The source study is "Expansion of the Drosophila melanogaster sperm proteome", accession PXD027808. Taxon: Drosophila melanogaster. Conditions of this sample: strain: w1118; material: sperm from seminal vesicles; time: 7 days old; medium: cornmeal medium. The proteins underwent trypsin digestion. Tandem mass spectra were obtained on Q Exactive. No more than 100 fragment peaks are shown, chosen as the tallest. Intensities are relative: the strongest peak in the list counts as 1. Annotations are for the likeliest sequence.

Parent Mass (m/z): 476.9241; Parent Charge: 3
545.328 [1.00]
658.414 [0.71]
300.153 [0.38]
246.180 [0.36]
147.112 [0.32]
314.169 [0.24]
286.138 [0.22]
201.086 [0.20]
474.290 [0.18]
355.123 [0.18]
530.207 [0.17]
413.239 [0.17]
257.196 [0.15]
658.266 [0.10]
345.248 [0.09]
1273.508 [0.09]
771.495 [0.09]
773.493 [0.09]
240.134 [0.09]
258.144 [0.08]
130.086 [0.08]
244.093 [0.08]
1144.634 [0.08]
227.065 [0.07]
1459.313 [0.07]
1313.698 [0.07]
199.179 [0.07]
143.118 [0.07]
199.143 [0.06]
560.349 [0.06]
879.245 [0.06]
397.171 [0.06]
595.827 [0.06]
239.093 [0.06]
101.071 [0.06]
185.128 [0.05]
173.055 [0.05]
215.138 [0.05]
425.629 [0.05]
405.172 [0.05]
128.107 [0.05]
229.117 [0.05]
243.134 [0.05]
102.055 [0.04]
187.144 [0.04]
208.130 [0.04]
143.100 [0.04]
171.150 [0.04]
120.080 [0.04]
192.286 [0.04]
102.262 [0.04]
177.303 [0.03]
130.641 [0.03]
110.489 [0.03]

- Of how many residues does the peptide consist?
  Length: 13 residues.

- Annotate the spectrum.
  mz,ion
545.33,y5
658.41,y6
300.15,int(GLE)
246.18,y2
147.11,y1
314.17,int(LAE)
286.14,b3
201.09,int(AE)
474.29,y4
530.21,b5
413.24,int(LAEV)
658.27,b6
345.25,y3
771.50,y7
258.14,a3
130.09,y1-NH3
244.09,int(DQ)
199.14,int(VV)
397.17,b4-H2O
101.07,imm(Q)
185.13,int(LA)
173.06,b2
215.14,int(LE-CO)
229.12,int(EV)
243.13,int(LE)
102.06,imm(E)
171.15,int(VV-CO)

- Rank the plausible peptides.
  DGLEDQLLAEVVK
Probability: 99%

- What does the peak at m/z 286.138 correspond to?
  The ion b3 accounts for m/z 286.138: the first 3 residues (DGL), charge 1+.

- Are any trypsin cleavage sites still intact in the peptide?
  Zero.